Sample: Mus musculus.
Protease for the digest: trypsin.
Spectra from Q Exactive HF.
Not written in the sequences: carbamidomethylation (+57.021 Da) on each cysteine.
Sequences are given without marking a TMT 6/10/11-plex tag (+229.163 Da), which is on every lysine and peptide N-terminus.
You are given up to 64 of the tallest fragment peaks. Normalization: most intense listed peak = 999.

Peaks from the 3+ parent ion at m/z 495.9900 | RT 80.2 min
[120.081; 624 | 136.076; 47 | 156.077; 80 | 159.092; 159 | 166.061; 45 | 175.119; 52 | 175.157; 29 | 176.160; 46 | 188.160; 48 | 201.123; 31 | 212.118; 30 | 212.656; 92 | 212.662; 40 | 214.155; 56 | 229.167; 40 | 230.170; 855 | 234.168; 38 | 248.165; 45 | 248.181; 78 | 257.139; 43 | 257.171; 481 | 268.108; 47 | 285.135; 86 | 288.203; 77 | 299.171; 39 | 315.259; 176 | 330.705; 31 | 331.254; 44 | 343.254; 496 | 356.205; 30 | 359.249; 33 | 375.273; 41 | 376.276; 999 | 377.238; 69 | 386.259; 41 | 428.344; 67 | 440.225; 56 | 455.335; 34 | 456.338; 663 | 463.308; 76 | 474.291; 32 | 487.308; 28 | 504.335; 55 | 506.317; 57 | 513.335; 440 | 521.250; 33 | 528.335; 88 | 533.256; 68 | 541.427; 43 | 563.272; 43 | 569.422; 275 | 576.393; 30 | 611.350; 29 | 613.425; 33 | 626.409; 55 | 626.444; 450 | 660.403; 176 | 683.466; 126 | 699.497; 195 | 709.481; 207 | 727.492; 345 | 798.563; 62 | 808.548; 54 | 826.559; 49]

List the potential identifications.
LLIGTVFHK (0.99)

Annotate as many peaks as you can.
- y1, 376.28
- y2, 513.34
- y2(2+), 257.17
- y3, 660.40
- y3(2+), 330.71
- b1, 343.25
- b2, 456.34
- b3, 569.42
- b4, 626.44
- b5, 727.49
- b6, 826.56
- y1-NH3, 359.25
- b5-H2O, 709.48
- b6-H2O, 808.55
- a1, 315.26
- a2, 428.34
- a3, 541.43
- a5, 699.50
- a6, 798.56
- TV internal, 201.12
- FH-CO internal, 257.14
- FH internal, 285.14
- immonium F, 120.08
- whole tag, 230.17

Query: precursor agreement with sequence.
The calculated m/z equals 495.9901; accordingly, the error equals -0.2 ppm.

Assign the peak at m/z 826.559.
m/z 826.559 corresponds to b6, i.e. the first 6 residues (LLIGTV), charge 1+.

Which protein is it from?
Serum paraoxonase/arylesterase 1 (Pon1, P52430), residues 341 to 349.